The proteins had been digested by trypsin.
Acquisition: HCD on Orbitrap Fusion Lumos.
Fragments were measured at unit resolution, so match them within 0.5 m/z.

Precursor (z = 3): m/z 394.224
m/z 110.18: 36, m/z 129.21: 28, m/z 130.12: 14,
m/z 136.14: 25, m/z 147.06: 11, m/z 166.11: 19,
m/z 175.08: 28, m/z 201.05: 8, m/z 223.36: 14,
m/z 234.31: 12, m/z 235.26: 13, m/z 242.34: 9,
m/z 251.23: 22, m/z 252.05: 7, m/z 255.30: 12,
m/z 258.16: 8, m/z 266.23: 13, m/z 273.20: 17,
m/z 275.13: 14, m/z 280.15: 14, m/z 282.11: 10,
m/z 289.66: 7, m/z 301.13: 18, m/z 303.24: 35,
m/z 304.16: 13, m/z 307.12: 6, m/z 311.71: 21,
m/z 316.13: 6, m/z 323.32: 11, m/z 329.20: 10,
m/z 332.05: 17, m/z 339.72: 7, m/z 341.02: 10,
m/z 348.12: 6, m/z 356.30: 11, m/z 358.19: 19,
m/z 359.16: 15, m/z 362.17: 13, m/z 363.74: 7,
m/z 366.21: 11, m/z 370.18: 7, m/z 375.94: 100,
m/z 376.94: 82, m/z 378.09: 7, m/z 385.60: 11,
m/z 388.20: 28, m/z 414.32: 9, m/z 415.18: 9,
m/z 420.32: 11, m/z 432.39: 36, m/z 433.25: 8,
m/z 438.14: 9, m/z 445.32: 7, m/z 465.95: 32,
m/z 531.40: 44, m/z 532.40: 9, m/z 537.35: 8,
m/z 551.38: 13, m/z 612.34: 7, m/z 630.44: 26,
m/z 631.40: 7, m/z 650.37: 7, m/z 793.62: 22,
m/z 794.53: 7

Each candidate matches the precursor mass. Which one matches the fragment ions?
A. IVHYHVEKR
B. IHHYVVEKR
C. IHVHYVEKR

Choice B (IHHYVVEKR).

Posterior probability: 0.99
Peak assignments: immonium H 110.18 | immonium Y 136.14 | y1 175.08 | b2 251.23 | y4^2 266.23 | y2 303.24 | b6-H2O^2 366.21 | b3-H2O 370.18 | y3-H2O 414.32 | y3 432.39 | y3+i 433.25 | y7^2 465.95 | y4 531.40 | y4+i 532.40 | b4 551.38 | y5-H2O 612.34 | y5 630.44 | y5+i 631.40 | b5 650.37 | y6 793.62 | y6+i 794.53